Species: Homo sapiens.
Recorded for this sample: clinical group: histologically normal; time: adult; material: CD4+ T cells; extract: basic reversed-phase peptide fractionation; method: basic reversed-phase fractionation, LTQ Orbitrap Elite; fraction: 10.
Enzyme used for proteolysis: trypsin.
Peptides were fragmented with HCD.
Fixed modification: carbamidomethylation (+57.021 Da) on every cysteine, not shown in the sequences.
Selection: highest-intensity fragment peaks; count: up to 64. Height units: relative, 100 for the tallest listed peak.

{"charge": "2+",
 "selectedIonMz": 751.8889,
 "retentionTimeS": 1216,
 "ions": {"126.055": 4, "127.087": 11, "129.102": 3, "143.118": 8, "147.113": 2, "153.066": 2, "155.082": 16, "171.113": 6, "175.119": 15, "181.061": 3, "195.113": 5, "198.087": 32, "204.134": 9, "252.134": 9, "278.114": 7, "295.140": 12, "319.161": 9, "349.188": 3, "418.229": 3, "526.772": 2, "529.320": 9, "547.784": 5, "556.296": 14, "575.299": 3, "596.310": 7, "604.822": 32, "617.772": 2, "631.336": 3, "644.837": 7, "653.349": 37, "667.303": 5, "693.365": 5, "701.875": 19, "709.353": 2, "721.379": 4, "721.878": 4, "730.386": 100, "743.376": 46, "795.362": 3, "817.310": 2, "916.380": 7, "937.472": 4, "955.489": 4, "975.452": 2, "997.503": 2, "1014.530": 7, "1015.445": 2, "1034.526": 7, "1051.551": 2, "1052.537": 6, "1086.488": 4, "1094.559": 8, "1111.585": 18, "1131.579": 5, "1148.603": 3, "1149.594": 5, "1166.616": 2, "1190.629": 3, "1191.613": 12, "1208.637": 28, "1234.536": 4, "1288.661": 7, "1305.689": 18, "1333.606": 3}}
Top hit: [Carbamyl]-GPPPPPTASEPTRR
Estimated confidence: confident
Elemental formula: C64H103N21O21
Precursor error: -0.3 ppm
Explained intensity: 55%
Bonds covered: 7 of 13
Protein match: Transcription elongation regulator 1 (TCERG1, O14776)
Location: 1082-1095
Peak assignments:
175.12	y1
529.32	y4
1014.53	y9
1111.59	y10
556.30	y10++
1208.64	y11
604.82	y11++
1305.69	y12
653.35	y12++
701.88	y13++
198.09	b2
295.14	b3
997.50	y9-NH3
1094.56	y10-NH3
547.78	y10-NH3++
1190.63	y11-H2O
1191.61	y11-NH3
596.31	y11-NH3++
1288.66	y12-NH3
644.84	y12-NH3++
693.37	y13-NH3++
743.38	prec-NH3++
195.11	int. PP